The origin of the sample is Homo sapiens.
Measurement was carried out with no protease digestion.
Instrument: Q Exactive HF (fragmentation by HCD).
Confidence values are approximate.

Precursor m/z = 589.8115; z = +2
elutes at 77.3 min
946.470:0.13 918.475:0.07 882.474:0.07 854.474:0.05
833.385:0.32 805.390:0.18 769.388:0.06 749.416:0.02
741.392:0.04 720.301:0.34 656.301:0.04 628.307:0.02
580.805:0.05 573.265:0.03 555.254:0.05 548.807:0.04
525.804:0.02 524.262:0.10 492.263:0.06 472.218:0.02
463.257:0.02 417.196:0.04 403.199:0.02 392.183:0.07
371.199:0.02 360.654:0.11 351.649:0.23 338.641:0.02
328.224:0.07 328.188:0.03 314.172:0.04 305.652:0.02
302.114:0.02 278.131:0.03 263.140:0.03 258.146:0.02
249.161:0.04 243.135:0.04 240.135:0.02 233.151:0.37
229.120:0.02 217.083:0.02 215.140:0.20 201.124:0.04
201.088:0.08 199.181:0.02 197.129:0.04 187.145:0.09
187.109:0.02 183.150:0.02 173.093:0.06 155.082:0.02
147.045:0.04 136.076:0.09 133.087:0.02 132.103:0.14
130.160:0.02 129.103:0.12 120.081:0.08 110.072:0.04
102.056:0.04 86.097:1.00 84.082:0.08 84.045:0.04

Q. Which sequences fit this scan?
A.
1) REGETM(ox)ILTL, near certain, 99%

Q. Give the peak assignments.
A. 86.10 L/I immonium, 233.15 y(2), 720.30 b(6), 833.39 b(7), 351.65 b(6)-H2O²⁺, 215.14 y(2)-H2O, 805.39 a(7), 132.10 y(1), 946.47 b(8), 360.65 b(6)²⁺, 524.26 b(9)²⁺, 918.48 a(8), 328.22 y(3)-H2O, 882.47 b(8)-CH4SO, 769.39 b(7)-CH4SO, 580.81 prec-H2O²⁺, 555.25 b(5)-H2O, 417.20 b(7)²⁺, 656.30 b(6)-CH4SO, 102.06 E immonium, 84.05 E-H2O immonium, 573.27 b(5), 278.13 b(5)-H2O²⁺, 472.22 b(4)

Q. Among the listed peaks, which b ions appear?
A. b4, b5, b6, b7, b8 and b9.

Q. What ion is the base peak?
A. The peak at m/z 86.097 is L/I immonium: the immonium ion of leucine or isoleucine.

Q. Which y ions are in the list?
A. y1 and y2.